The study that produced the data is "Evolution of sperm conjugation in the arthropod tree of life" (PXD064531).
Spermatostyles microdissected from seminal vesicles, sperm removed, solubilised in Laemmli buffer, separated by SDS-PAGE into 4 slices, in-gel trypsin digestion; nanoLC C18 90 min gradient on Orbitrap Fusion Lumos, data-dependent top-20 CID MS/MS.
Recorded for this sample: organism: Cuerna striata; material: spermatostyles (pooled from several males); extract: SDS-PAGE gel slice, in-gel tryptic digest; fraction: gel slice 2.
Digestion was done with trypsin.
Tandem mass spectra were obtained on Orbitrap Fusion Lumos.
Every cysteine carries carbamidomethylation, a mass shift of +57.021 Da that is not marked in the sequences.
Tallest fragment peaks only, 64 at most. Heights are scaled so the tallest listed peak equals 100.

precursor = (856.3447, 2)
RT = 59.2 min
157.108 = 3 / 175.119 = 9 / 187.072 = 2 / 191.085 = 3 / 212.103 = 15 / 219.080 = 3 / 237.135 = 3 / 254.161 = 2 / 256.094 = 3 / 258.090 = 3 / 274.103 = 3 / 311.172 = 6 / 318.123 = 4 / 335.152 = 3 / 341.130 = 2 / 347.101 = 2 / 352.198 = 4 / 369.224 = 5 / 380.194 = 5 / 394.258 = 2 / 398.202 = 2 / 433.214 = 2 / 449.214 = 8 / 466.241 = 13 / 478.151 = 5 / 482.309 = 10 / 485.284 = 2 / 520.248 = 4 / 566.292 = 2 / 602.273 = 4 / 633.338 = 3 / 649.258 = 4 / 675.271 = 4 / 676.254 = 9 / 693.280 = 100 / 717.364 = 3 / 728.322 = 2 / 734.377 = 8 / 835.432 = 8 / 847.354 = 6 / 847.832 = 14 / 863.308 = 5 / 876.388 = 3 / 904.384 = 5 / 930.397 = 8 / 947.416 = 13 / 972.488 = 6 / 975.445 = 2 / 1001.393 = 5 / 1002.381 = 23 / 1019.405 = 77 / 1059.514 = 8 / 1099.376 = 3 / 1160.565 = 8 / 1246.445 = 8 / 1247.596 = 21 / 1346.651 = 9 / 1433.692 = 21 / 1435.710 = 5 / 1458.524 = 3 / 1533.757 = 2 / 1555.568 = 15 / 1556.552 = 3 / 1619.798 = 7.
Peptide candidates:
* RPPDFCMDPTCCR [confident]
Molecular formula: C68H106N22O22S4; Precursor mass error: +0.8 ppm; Share of listed intensity explained: 57%; Backbone bonds with an ion: 8 of 12; Measured neutral mass: 1710.675 Da; Residues the ladder does not order: P3-D4, C6-M7, P9-C11
Peaks accounted for:
- 693.280: y5
- 1019.405: b8
- 1002.381: b8-NH3
- 1555.568: y12
- 847.832: precursor-NH3²⁺
- 466.241: b4
- 175.119: y1
- 676.254: y5-NH3
- 1246.445: y9
- 449.214: b4-NH3
- 478.151: y3-NH3
- 904.384: b7
- 1001.393: b8-H2O
- 318.123: y2-NH3
- 675.271: y5-H2O
- 876.388: a7
- 1458.524: y11
- 157.108: y1-H2O
- 237.135: b2-NH3
- 335.152: y2
- 1099.376: y8
- 254.161: b2
Apparently also in the isolation window: MSGECAPNVSVSVSTSHTTISGGGSR (3+, m/z 855.73): b2 219.080, y5 433.214, y6 520.248, y8 734.377, y9 835.432, y10 972.488, y11 1059.514, y12 1160.565, y13 1247.596, y15 1433.692, y17 1619.798